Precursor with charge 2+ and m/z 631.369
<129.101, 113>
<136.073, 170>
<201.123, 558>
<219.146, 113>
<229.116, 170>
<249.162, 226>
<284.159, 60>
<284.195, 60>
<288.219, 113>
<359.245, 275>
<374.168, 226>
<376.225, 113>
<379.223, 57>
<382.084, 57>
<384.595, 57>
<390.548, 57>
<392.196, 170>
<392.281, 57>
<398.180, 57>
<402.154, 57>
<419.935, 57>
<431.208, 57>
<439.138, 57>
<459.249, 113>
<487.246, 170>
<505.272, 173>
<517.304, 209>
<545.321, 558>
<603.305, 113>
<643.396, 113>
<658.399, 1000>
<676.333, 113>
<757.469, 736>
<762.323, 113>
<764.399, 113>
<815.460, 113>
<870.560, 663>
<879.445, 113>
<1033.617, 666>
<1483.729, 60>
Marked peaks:
mz,ion
359.245,y3 +AIR
545.321,y4 +W
658.399,y5 +L
757.469,y6 +V
870.560,y7 +L
1033.617,y8 +Y
517.304,y8^2
229.116,b2 +EV
505.272,b4 +YL
374.168,b3-18
487.246,b4-18
201.123,a2
376.225,int(VYL)
136.073,imm Y
Putative peptide: EVYLVLWAIR 0.99
Calculated monoisotopic mass: 1260.7230 Da
Share of listed intensity explained: 70%
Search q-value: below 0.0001
Order not shown by the fragments: E1-V2, A8-R10

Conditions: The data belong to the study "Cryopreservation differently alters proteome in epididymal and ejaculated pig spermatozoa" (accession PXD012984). The specimen is from Sus scrofa domesticus. Conditions of this sample: material: spermatozoa. Digestion protease: trypsin. Analysis was carried out on TripleTOF 5600.